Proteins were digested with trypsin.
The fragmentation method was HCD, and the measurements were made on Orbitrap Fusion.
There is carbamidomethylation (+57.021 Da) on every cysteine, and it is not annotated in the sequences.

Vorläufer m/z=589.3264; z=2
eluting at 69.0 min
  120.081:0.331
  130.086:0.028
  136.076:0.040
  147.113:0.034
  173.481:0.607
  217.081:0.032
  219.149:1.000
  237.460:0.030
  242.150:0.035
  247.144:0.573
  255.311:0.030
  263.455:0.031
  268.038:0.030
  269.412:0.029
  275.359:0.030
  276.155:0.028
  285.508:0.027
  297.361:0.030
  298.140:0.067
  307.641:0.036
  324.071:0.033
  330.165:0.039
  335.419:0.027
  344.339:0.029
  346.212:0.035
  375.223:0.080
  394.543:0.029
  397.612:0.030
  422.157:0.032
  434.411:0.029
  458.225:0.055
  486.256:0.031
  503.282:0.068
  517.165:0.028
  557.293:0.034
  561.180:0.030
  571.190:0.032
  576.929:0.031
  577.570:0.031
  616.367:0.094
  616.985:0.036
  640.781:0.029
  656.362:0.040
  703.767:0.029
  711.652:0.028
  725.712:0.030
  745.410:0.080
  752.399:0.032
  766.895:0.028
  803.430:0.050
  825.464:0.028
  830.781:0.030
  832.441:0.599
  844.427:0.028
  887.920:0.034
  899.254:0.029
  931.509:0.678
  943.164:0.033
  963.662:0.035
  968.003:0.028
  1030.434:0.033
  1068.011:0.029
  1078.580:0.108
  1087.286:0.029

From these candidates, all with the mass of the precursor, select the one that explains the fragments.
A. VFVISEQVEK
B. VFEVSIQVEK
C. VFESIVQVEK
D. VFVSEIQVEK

Option D.

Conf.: near certain
Fragment matches: 120.08 [immonium F], 130.09 [y1-17], 147.11 [y1], 217.08 [internal SE], 219.15 [a2], 242.15 [internal IQ], 247.14 [b2], 276.16 [y2], 330.17 [internal SEI], 346.21 [b3], 375.22 [y3], 458.23 [internal SEIQ], 486.26 [y4-17], 503.28 [y4], 616.37 [y5], 745.41 [y6], 803.43 [b7], 832.44 [y7], 931.51 [y8], 1078.58 [y9]